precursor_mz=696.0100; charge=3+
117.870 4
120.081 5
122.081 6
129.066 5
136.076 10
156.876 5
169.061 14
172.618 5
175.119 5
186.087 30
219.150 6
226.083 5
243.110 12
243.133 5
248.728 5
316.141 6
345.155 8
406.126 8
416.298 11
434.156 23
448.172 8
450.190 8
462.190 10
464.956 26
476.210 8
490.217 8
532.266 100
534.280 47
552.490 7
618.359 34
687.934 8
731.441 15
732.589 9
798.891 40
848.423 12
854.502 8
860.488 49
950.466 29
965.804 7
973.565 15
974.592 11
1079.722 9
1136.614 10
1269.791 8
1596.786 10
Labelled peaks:
mz,ion
175.119,y1 +R
416.298,y3 +IK
618.359,y5 +SD
731.441,y6 +I
860.488,y7 +E
973.565,y8 +L
1136.614,y9 +Y
1596.786,y13
798.891,y13^2+
848.423,y14^2+ +V
950.466,y16^2+ +GF
186.087,b2 +GQ
243.110,b3 +G
169.061,b2-17
226.083,b3-17
243.133,int LE
120.081,imm(F)
136.076,imm(Y)
What it could be: {"GQGFVSEDEYLEISDIKR selected as M+1": "90%"}
Molecular formula: C91H141N23O33
Monoisotopic mass: 2084.0062 Da
Explained intensity: 46%
Bond coverage: 11 of 17
Protein match: Opioid-binding protein/cell adhesion molecule (OPCML, Q14982)
Organism: Homo sapiens
Observed mass: 2085.008 Da (M+1 peak)
Residues the ladder does not order: G1-Q2, S6-E9, S14-D15, I16-K17

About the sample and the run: Sample source (organism): Homo sapiens. Fragmentation was carried out by HCD.